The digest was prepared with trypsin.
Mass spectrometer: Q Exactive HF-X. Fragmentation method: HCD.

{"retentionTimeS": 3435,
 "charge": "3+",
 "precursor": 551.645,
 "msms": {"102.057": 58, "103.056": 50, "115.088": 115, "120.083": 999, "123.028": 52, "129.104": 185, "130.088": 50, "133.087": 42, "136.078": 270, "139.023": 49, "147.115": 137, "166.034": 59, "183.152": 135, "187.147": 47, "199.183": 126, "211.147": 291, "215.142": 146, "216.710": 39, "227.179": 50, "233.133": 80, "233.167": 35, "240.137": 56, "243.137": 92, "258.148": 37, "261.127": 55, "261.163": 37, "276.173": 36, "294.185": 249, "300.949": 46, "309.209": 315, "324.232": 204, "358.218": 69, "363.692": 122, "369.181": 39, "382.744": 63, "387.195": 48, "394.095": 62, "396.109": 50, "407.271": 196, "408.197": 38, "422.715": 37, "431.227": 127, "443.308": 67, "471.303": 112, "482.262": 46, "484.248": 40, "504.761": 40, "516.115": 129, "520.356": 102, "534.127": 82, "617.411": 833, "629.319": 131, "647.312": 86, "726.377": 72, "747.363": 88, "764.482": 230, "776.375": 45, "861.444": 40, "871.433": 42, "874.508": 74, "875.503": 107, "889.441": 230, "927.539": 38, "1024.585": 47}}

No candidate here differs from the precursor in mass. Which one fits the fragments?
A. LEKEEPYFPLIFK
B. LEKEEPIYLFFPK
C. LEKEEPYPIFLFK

Best fit: A

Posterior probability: 99%
Interpreted peaks: 102.057 [Imm-E]; 120.083 [Imm-F]; 129.104 [y1-H2O]; 130.088 [y1-NH3]; 136.078 [Imm-Y]; 147.115 [y1]; 183.152 [internal PL-CO]; 199.183 [internal LI-CO]; 211.147 [internal PL]; 215.142 [a2]; 227.179 [internal LI]; 233.133 [internal PY-CO]; 233.167 [internal IF-CO]; 240.137 [internal EK-H2O]; 243.137 [b2]; 258.148 [internal EK]; 261.127 [internal PY]; 261.163 [internal IF]; 276.173 [y2-H2O]; 294.185 [y2]; 309.209 [y5(2+)]; 324.232 [internal PLI]; 358.218 [internal FPL]; 363.692 [b6(2+)]; 369.181 [internal EKE-H2O]; 382.744 [y6(2+)]; 387.195 [internal EKE]; 407.271 [y3]; 408.197 [internal PYF]; 471.303 [internal FPLI]; 482.262 [b4-H2O]; 484.248 [internal KEEP]; 520.356 [y4]; 617.411 [y5]; 629.319 [b5]; 726.377 [b6]; 764.482 [y6]; 861.444 [a7]; 871.433 [b7-H2O]; 889.441 [b7]; 927.539 [y7]